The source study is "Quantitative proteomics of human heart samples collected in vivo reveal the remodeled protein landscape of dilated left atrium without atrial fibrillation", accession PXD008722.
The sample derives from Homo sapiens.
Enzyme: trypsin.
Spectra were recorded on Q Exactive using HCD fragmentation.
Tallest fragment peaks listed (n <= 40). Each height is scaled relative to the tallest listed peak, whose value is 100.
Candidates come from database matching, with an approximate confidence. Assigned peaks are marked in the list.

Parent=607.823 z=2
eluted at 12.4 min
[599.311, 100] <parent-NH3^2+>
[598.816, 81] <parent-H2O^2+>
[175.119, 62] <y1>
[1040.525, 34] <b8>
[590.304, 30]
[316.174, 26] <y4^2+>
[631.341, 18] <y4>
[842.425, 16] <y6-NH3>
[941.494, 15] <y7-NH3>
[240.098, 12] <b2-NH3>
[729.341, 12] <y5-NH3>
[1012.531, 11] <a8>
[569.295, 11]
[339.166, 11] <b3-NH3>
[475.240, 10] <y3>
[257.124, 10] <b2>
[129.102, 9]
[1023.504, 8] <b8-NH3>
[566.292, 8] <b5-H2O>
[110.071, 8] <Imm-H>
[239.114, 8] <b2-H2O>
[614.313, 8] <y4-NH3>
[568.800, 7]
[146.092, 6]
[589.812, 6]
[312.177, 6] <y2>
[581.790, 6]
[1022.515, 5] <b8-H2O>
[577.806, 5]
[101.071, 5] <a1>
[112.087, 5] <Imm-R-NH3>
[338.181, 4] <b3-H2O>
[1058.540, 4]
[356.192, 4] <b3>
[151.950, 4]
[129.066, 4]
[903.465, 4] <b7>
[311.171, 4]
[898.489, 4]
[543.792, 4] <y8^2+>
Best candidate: QQVLDRYHR
Posterior probability: 0.99
PTMs: none | Molecular formula: C52H83N19O15 | Intensity explained: 83% | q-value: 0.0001 | Species: Homo sapiens | Precursor neutral mass: 1213.631 Da | Residues the ladder does not order: L4-D5